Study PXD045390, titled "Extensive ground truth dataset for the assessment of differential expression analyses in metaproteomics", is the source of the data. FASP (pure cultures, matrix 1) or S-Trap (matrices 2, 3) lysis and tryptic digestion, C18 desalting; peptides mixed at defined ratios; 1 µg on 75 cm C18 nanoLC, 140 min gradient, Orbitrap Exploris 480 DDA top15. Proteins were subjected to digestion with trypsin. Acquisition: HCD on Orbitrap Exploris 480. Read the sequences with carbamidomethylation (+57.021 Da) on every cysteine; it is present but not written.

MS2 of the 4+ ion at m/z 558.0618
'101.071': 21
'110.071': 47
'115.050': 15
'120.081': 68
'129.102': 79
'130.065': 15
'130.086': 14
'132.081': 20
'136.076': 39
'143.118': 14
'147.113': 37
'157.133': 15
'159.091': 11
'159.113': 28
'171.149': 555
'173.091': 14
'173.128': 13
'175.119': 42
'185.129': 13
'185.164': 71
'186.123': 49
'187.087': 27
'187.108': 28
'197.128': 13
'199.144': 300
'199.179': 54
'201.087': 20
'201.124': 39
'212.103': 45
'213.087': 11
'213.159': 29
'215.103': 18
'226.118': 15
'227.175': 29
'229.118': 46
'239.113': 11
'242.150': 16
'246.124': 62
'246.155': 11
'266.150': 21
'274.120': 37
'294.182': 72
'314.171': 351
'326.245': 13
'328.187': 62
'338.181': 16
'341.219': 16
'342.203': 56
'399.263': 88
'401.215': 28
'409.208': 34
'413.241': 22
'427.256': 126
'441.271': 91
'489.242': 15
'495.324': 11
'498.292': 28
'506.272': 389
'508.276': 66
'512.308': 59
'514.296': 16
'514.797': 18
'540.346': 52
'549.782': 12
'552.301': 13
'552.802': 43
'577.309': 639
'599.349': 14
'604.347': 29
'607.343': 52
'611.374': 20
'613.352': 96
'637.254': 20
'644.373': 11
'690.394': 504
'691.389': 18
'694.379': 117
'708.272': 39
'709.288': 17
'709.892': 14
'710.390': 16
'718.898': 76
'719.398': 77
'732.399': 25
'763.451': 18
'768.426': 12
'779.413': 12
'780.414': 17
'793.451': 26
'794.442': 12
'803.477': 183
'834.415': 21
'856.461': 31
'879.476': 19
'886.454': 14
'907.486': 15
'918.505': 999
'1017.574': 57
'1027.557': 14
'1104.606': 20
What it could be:
  GKLDGTSIRVPTPNVSVVDFK [fairly confident, 90%]
Monoisotopic mass: 2228.2165 Da; Precursor mass error: +0.7 ppm; Intensity explained: 15%; Bonds covered: 11 of 20; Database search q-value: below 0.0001; Measured neutral mass: 2228.218 Da
Interpreted peaks:
120.081: imm F
129.102: y1-H2O
130.086: y1-NH3
147.113: y1
186.123: b2
246.124: y4-NH3^2+
294.182: y2
409.208: y3
508.276: y4
514.296: b10^2+
514.797: b10^2+ M+1
604.347: b12-H2O^2+
607.343: y5
613.352: b12^2+
694.379: y6
709.892: b14-H2O^2+
710.390: b14-NH3^2+
718.898: b14^2+
719.398: b14^2+ M+1
768.426: b15^2+
793.451: y7
907.486: y8